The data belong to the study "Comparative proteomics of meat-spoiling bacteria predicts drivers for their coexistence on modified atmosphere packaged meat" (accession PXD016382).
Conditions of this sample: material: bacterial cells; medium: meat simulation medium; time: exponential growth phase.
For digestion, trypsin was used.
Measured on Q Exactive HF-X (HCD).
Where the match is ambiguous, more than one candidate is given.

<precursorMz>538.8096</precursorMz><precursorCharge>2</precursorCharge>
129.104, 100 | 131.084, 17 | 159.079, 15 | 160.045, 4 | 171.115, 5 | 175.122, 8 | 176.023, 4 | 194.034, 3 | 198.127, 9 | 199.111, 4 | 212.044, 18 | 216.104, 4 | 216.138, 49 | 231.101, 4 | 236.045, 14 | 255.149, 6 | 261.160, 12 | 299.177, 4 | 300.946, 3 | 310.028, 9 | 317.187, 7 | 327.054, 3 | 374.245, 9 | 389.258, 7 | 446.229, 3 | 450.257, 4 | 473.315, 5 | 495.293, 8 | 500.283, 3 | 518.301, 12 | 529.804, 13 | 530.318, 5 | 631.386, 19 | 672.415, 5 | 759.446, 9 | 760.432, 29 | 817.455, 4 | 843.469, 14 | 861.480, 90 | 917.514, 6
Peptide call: SKTEIETIR, 0.99
PTMs: none
Formula: C45H81N13O17
Theoretical neutral mass: 1075.5873 Da
Explained intensity: 51%
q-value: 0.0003
Protein match: DNA topoisomerase 4 subunit A (parC, A0A1D2L5Y2)
Protein positions: 243-251
Taxon: Brochothrix thermosphacta
Measured neutral mass: 1075.605 Da
Marked peaks: 175.12: y_1, 198.13: b_2-H2O, 199.11: b_2-NH3, 216.14: b_2, 231.10: internal TE, 299.18: b_3-H2O, 317.19: b_3, 389.26: y_3, 446.23: b_4, 495.29: y_8++, 518.30: y_4, 529.80: p-H2O++, 631.39: y_5, 760.43: y_6, 843.47: y_7-H2O, 861.48: y_7